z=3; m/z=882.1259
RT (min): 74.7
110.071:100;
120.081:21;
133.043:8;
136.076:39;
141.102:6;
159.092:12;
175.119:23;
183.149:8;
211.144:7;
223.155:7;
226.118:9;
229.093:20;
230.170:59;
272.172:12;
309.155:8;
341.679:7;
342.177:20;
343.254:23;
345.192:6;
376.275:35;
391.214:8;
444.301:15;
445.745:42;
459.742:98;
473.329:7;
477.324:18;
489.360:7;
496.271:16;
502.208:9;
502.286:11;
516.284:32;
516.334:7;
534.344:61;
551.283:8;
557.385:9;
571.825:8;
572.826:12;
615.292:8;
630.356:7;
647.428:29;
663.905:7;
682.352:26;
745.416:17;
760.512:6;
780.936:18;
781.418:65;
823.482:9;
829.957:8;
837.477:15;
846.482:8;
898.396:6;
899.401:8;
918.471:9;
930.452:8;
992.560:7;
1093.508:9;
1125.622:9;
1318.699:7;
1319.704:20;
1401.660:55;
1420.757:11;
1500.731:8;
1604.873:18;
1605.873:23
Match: [+229.1629]-EHWVHILVPAGFVFGC[+57.0215]YLDR
ID confidence: very likely, 90%
Modifications: a TMT 6/10/11-plex tag on the N-terminus and carbamidomethylation on C16
Formula: C123[13C]4H183N30[15N]O29S
Precursor error: -2.4 ppm
Matched intensity: 50%
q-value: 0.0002
Species: Mus musculus
Explained peaks:
- imm H, 110.071
- imm F, 120.081
- imm C(cam), 133.043
- imm Y, 136.076
- imm W, 159.092
- y1, 175.119
- internal PAG, 226.118
- whole tag, 230.170
- b3(2+), 341.679
- b4(2+), 391.214
- b5(2+), 459.742
- b2, 496.271
- b6(2+), 516.284
- b7(2+), 572.826
- b3, 682.352
- b4, 781.418
- b5, 918.471
- y12, 1401.660
- y13, 1500.731

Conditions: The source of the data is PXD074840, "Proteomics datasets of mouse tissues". The specimen is from Mus musculus. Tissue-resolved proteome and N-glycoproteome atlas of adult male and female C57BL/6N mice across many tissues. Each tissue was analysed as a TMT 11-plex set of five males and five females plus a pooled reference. Sample details: strain: C57BL/6N; sex: male and female mixed in TMT set. The digestion used trypsin. Spectra were acquired by HCD fragmentation; the instrument was Orbitrap Exploris 240.